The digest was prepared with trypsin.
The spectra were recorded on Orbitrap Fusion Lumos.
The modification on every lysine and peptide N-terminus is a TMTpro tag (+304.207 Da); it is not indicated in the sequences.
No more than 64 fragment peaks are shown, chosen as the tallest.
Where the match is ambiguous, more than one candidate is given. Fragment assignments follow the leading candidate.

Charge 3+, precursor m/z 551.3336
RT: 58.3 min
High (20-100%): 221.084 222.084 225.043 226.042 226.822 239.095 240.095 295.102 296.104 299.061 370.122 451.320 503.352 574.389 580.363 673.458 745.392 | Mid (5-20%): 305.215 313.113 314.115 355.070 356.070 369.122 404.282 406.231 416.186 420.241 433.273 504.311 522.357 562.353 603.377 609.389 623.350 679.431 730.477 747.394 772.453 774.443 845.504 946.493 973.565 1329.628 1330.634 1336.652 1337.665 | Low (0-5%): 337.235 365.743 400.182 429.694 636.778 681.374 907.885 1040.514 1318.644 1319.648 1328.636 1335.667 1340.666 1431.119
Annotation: 305.22 intact tag; 400.18 VGDQ internal; 404.28 b1; 451.32 y1; 503.35 b2; 562.35 y2-H2O; 574.39 b3; 580.36 y2; 673.46 b4; 679.43 y3; 730.48 b5; 845.50 b6; 973.57 b7
Potential peptides:
* VVAVGDQVEK 0.99
Formula: C61[13C]14H128N14[15N]4O22
Precursor mass error: -0.7 ppm
Neutral mass: 1650.979 Da